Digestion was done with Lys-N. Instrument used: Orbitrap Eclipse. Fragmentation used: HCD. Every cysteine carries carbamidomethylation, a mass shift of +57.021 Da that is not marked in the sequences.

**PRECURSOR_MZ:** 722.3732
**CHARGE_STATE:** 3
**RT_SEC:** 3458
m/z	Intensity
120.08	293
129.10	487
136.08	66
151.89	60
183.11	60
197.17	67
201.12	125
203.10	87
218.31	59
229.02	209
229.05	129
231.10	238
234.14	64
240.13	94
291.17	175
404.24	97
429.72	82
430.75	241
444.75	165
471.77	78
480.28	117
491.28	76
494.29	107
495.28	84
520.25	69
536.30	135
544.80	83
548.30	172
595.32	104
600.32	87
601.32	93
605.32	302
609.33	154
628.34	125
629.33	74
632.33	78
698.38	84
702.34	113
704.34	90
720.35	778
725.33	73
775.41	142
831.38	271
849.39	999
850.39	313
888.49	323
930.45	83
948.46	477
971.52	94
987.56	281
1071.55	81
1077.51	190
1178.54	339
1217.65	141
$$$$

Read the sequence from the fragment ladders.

At charge 3+, a precursor m/z of 722.3732 gives a neutral mass of 2164.098 Da.

y ladder as read from the C-terminus, with water plus a proton (19.018) as the base:
y2 234.14: +215.12 = a gap consistent with K + S
y3 291.17: +57.03 = G
y4 404.24: +113.07 = L/I
y5 491.28: +87.04 = S
y6 548.30: +57.02 = G
y7 605.32: +57.02 = G
y8 720.35: +115.03 = perhaps D
y9 849.39: +129.04 = E
y10 948.46: +99.07 = V
y11 1077.51: +129.05 = E
y12 1178.54: +101.03 = T
Interval from the last y ion to the full peptide (MH+): 986.57 = a gap of unknown composition

b series, N-terminal residue first, counted from a proton (1.007):
b(n) 628.34: +627.33 = a gap of unknown composition
b(n) 775.41: +147.07 = F
b(n) 888.49: +113.08 = L/I
b(n) 987.56: +99.07 = V
b(n) 1217.65: +230.09 = a gap consistent with E + T, or M + V

From these steps alone: <627.33>FLVTEVE<115.03>GGSLG<215.12>. Leu and Ile weigh the same, so both are written L.

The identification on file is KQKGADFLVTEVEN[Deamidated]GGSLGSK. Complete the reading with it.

627.33: KQKGAD, 627.334 by calculation
115.03: N[Deamidated], 115.027 by calculation
215.12: SK, 215.127 by calculation
Peptide mass: 2164.101 Da (calculated).

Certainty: almost certain
Fragment matches: y(2) = 234.14; y(3) = 291.17; y(4) = 404.24; y(5) = 491.28; y(6) = 548.30; y(7) = 605.32; y(8) = 720.35; y(9) = 849.39; y(10) = 948.46; y(11) = 1077.51; y(12) = 1178.54; b(6) = 628.34; b(7) = 775.41; b(8) = 888.49; b(8) 2+ = 444.75; b(9) = 987.56; b(9) 2+ = 494.29; b(10) 2+ = 544.80; b(11) = 1217.65; b(11) 2+ = 609.33; y(1)-H2O = 129.10; y(8)-H2O = 702.34; y(9)-H2O = 831.38; y(10)-H2O = 930.45; b(2)-NH3 = 240.13; b(2)-H2O 2+ = 120.08; b(10)-NH3 2+ = 536.30; b(11)-H2O 2+ = 600.32; internal VT-H2O = 183.11; internal VT = 201.12; internal TE-CO = 203.10; internal TE = 231.10